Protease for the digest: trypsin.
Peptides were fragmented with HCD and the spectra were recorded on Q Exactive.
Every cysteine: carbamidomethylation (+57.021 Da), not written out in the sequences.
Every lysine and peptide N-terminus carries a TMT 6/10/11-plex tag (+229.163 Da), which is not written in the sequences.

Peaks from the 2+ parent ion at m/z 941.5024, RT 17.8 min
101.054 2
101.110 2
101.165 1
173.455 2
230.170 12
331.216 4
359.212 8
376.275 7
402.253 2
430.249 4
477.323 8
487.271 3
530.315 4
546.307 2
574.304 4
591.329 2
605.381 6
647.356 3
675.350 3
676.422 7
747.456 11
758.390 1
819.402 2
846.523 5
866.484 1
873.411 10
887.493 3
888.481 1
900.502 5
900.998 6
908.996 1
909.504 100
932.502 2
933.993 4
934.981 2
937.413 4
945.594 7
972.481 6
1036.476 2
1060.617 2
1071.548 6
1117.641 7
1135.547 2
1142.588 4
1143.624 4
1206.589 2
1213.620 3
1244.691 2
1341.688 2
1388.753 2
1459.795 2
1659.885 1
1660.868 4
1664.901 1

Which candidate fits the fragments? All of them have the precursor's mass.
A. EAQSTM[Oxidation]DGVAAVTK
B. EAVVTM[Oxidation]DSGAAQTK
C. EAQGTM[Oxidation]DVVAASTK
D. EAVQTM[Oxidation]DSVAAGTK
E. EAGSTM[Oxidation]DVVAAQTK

Answer: E
Totals of matched b and y ions: 4 for A, 9 for B, 4 for C, 7 for D and 17 for E.

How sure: 99%
Peaks accounted for: whole tag 230.170, a(1) 331.216, b(1) 359.212, y(1) 376.275, a(2) 402.253, b(2) 430.249, y(2) 477.323, b(3) 487.271, a(4) 546.307, b(4) 574.304, y(3) 605.381, a(5) 647.356, b(5) 675.350, y(4) 676.422, y(5) 747.456, b(6)-CH4SO 758.390, y(6) 846.523, b(7)-CH4SO 873.411, precursor-CH4SO^2 909.504, precursor-H2O^2 932.502, b(7) 937.413, y(7) 945.594, b(8)-CH4SO 972.481, b(8) 1036.476, y(8) 1060.617, b(9)-CH4SO 1071.548, b(9) 1135.547, b(10)-CH4SO 1142.588, b(10) 1206.589, b(11)-CH4SO 1213.620, b(12)-CH4SO 1341.688, y(12)-CH4SO 1388.753, y(13)-CH4SO 1459.795